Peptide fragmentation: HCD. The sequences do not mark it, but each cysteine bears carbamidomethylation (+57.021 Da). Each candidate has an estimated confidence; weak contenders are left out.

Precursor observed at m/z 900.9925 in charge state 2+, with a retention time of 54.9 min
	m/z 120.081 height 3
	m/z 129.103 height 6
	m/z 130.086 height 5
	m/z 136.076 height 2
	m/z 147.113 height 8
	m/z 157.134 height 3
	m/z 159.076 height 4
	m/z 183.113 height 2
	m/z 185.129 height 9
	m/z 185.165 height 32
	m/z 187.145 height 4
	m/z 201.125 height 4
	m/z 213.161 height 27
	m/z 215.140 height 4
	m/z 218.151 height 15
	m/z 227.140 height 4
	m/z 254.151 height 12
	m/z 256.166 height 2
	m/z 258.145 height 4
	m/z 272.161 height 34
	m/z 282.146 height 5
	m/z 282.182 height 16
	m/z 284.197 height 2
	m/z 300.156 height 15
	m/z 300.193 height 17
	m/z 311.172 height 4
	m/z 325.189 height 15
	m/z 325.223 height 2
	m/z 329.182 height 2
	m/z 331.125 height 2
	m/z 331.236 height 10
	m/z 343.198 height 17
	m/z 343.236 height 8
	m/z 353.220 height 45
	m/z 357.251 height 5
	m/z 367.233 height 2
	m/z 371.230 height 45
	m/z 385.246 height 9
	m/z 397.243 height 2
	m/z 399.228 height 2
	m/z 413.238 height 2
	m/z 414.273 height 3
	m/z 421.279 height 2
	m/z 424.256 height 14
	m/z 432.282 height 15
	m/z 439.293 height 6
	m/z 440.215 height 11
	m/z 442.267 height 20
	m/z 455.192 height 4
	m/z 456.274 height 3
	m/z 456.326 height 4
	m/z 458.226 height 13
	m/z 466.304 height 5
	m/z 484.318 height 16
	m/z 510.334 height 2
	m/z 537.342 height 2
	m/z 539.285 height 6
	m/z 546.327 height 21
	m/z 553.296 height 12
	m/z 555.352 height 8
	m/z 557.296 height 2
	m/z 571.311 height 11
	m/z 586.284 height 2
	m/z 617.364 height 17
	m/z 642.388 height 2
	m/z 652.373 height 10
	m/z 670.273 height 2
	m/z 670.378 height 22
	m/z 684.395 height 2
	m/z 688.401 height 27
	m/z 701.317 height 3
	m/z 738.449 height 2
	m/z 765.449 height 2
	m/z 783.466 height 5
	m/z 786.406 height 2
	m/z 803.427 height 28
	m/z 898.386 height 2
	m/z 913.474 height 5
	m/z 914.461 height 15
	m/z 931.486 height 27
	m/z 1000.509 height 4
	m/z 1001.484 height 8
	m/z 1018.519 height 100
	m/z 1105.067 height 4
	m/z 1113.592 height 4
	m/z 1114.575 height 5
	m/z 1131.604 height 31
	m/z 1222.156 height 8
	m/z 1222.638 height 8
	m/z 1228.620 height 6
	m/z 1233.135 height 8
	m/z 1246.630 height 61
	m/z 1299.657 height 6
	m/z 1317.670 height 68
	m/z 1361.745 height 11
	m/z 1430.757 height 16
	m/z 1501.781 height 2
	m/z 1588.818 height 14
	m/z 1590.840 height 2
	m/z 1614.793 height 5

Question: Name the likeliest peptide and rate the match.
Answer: VISALADLSQDAANTLAK
Chance of being right: 99%

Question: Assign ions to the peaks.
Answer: y1-H2O (129.103), y1-NH3 (130.086), y1 (147.113), int(AL-CO) (157.134), int(SA) (159.076), int(AL) (185.129), a2 (185.165), int(TL-CO) (187.145), y2-NH3 (201.125), b2 (213.161), int(TL) (215.140), y2 (218.151), int(ISA-H2O) (254.151), int(ALA) (256.166), int(ISA) (272.161), b3-H2O (282.182), int(LAD) (300.156), b3 (300.193), int(LSQ-H2O) (311.172), int(LSQ) (329.182), int(SQD) (331.125), y3 (331.236), int(SALA) (343.198), a4 (343.236), b4-H2O (353.220), b4 (371.230), int(ISAL) (385.246), int(LADL) (413.238), y4-H2O (414.273), y4 (432.282), b5-H2O (466.304), b5 (484.318), b6-H2O (537.342), y5 (546.327), b6 (555.352), y11-H2O++ (557.296), y6 (617.364), a7 (642.388), b7-H2O (652.373), b7 (670.378), y7 (688.401), b8-H2O (765.449), b8 (783.466), y8-NH3 (786.406), y8 (803.427), y9-H2O (913.474), y9-NH3 (914.461), y9 (931.486), y10-H2O (1000.509), y10-NH3 (1001.484), y10 (1018.519), b11 (1113.592), y11-NH3 (1114.575), y11 (1131.604), y12-H2O (1228.620), y12 (1246.630), y13-H2O (1299.657), y13 (1317.670), y14 (1430.757), y15 (1501.781), y16 (1588.818)

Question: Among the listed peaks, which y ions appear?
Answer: y1, y2, y3, y4, y5, y6, y7, y8, y9, y10, y11, y12, y13, y14, y15 and y16.

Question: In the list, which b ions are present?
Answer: b2, b3, b4, b5, b6, b7, b8 and b11.

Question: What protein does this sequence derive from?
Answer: Kinesin-like protein KIF16B (KIF16B, Q96L93), residues 285 to 302.